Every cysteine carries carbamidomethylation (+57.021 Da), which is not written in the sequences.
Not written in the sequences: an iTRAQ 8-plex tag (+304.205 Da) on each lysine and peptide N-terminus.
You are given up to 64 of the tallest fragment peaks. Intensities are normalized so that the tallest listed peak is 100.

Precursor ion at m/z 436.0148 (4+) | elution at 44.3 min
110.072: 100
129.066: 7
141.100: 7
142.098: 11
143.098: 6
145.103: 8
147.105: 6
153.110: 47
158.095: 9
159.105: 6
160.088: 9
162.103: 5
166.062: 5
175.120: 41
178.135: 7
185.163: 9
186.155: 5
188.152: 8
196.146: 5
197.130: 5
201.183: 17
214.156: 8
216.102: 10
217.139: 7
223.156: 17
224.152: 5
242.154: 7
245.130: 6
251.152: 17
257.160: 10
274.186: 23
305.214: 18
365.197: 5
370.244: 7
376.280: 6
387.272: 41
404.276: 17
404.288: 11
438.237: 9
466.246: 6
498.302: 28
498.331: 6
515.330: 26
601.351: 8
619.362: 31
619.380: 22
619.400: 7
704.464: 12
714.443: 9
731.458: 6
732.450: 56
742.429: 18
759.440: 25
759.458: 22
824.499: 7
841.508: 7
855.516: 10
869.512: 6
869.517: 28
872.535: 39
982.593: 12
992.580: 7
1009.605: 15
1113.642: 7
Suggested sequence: VTNLHLMLQLVR (99%)
Mass error: -4.9 ppm
Backbone bonds with an ion: 10 of 11
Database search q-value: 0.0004
From protein: General vesicular transport factor p115 (Uso1, Q9Z1Z0)
Position in protein: 277-288
Protein's organism: Mus musculus
Precursor neutral mass: 1740.030 Da
Peak annotations: y1 = 175.120 | y2 = 274.186 | y3 = 387.272 | y4 = 515.330 | y6 = 759.458 | y7 = 872.535 | y8 = 1009.605 | b1 = 404.276 | b3 = 619.380 | b4 = 732.450 | b5 = 869.517 | b6 = 982.593 | b7 = 1113.642 | y1-NH3 = 158.095 | y2-NH3 = 257.160 | y3-NH3 = 370.244 | y4-NH3 = 498.302 | y6-NH3 = 742.429 | y7-NH3 = 855.516 | y8-NH3 = 992.580 | b3-H2O = 601.351 | b4-H2O = 714.443 | a1 = 376.280 | a4 = 704.464 | int(LM-CO) = 217.139 | int(LH-CO) = 223.156 | int(LM) = 245.130 | int(LH) = 251.152 | imm. H = 110.072 | intact tag = 305.214

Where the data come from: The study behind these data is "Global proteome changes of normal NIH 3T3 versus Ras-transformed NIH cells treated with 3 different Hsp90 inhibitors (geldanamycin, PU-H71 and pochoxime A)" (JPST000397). The origin of the sample is Mus musculus. For digestion, trypsin was used. Which instrument? TripleTOF 5600.